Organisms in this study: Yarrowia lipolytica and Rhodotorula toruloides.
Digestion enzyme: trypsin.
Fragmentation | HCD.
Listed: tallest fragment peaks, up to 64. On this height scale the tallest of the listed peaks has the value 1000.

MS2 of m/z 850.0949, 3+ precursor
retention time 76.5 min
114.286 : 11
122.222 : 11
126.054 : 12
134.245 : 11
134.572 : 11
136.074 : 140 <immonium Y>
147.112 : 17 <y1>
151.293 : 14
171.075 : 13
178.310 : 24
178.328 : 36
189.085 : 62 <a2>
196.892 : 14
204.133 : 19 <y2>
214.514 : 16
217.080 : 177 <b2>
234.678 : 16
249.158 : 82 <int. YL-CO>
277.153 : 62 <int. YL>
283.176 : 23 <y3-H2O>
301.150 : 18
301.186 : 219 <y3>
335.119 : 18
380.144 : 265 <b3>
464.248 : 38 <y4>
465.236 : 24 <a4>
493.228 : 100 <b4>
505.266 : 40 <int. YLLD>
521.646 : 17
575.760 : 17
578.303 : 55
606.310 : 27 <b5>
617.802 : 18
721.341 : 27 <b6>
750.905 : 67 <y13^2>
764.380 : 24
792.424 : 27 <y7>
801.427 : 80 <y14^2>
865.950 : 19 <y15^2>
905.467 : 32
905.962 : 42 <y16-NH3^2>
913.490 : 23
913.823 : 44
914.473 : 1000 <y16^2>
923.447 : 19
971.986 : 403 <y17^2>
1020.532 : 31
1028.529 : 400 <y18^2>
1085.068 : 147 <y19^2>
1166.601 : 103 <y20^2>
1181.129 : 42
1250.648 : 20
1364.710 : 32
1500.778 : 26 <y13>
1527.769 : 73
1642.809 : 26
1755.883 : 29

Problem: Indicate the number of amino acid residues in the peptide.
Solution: 22 residues long.

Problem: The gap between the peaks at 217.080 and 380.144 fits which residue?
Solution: Gap 163.064: tyrosine (Y), residue mass 163.063.

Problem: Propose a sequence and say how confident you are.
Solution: SEYLLDPETPLRNPMTINYPGK
Match confidence: very high, 99%

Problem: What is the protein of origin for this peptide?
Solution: PH domain containing protein (Rt10032_c25g6774, A0A511KQV2, Rhodotorula toruloides), residues 285 to 306; the same sequence is also encoded elsewhere (other genes: 2).

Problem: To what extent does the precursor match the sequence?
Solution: Theoretical m/z = 850.0966, thus error = -2.0 ppm.

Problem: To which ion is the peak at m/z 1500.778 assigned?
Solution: At m/z 1500.778 the ion is y13, which denotes the last 13 residues (PLRNPMTINYPGK), charge 1+.